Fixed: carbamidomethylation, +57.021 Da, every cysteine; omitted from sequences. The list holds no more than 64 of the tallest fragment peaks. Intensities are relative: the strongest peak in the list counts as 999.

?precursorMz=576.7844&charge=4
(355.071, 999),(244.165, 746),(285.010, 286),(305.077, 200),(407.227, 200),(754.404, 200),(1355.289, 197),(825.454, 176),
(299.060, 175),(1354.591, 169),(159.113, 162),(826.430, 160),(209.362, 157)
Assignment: EQHNLEISDQDAVAYALYPK (uncertain, 60%)
Neutral mass: 2303.108 Da
Assignments: {"y2": 244.165, "y3": 407.227, "y6": 754.404, "y7": 825.454}

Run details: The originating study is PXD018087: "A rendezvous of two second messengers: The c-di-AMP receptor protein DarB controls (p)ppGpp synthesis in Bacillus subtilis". Species of origin: Bacillus subtilis subsp. subtilis str. 168. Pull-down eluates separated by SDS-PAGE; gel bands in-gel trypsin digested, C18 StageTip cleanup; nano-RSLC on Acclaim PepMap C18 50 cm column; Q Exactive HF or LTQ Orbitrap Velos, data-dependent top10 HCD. Peptides were generated by digestion with trypsin. Fragmentation method: HCD.